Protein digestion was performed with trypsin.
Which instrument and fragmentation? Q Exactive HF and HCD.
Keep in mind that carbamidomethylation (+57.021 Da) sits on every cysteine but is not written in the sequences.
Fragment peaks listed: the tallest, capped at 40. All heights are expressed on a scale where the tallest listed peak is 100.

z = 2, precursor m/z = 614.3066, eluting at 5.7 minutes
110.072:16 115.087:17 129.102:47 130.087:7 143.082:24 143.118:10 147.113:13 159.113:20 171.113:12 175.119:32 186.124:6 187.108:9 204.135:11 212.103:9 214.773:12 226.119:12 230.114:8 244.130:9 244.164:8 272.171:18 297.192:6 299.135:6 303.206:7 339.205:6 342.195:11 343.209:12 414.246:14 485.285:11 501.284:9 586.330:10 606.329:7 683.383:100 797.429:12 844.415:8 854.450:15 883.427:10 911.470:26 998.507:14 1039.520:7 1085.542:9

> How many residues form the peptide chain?
Residue count: 14.

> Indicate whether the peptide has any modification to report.
Negative.

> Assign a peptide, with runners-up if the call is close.
AASSGGNPTAAAPR (99%)

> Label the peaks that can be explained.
[(683.38, "y7"), (175.12, "y1"), (911.47, "y10"), (143.08, "b2"), (272.17, "y2"), (115.09, "a2"), (854.45, "y9"), (414.25, "y4"), (998.51, "y11"), (343.21, "y3"), (226.12, "internal TAA-H2O"), (797.43, "y8"), (342.20, "y7(2+)"), (485.29, "y5"), (586.33, "y6"), (1085.54, "y12"), (244.13, "internal TAA"), (212.10, "b3-H2O"), (230.11, "b3"), (299.14, "b4-H2O")]

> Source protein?
Elongation factor Ts, mitochondrial (LOC100836461, I1HXX8), residues 212 to 225.

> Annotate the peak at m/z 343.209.
m/z 343.209 represents y3, namely the last 3 residues (APR), charge 1+.

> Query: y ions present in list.
y1, y2, y3, y4, y5, y6, y7, y8, y9, y10, y11 and y12.